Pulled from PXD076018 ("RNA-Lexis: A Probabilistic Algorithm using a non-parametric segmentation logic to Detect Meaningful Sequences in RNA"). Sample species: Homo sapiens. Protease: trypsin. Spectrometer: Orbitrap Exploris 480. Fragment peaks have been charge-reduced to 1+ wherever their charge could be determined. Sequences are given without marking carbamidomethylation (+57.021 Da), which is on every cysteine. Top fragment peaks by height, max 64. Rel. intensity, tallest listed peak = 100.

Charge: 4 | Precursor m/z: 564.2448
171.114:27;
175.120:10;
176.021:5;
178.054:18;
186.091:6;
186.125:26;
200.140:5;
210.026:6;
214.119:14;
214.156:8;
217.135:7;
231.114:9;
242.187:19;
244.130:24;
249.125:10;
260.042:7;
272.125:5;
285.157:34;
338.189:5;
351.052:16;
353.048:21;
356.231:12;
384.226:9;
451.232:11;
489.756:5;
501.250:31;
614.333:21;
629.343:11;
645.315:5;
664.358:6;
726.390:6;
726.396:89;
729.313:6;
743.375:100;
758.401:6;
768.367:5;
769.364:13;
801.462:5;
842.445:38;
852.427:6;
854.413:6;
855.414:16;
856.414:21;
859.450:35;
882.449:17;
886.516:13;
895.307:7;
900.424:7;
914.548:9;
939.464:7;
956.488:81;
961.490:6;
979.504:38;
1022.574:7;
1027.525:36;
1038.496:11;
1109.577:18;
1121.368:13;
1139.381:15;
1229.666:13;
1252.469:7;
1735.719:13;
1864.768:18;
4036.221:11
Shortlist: {"EFLEDYDDDRDDPKYYR": "highly likely"}
Molecular formula: C99H136N24O37 | Error: +0.1 ppm | Share of listed intensity explained: 17% | Backbone bonds with an ion: 7 of 16 | Protein: RNA-binding protein 25 (RBM25, P49756) | Protein positions: 498-514 | Taxon: Homo sapiens | Measured neutral mass: 2252.950 Da | Order taken from the database: E1-L3, D5-Y6, D7-D12
Interpreted peaks:
m/z 175.120: y1
m/z 249.125: a2
m/z 501.250: y3
m/z 629.343: y4
m/z 726.396: y5
m/z 729.313: y11++
m/z 1735.719: y13
m/z 1864.768: y14